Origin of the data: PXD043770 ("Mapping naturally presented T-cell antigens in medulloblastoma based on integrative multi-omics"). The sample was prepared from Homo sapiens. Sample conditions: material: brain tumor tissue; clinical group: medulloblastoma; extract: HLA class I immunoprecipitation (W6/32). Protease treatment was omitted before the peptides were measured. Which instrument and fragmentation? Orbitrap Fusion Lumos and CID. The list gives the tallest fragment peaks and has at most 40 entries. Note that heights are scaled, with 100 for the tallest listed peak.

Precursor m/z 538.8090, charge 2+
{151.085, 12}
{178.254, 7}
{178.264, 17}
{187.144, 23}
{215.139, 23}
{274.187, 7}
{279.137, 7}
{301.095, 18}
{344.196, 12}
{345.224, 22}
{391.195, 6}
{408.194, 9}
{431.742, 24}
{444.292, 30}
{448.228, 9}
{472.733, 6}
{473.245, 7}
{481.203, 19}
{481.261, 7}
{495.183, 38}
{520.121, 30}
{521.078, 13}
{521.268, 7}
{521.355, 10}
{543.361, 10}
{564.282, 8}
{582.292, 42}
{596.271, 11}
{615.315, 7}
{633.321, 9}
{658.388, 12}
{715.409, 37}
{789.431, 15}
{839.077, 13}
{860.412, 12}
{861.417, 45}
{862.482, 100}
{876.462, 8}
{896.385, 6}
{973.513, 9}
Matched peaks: 187.144 a2; 215.139 b2; 274.187 y2; 344.196 b3-H2O; 345.224 y3; 431.742 y8++; 444.292 y4; 543.361 y5; 615.315 b6-H2O; 633.321 b6; 658.388 y6; 715.409 y7; 862.482 y8
Top candidate: LTFGDVVAVR (prob. 0.99)
Modified residues: none
Precursor error: +0.8 ppm
Source protein: Fatty acid-binding protein, brain (FABP7, O15540)
Protein positions: 118-127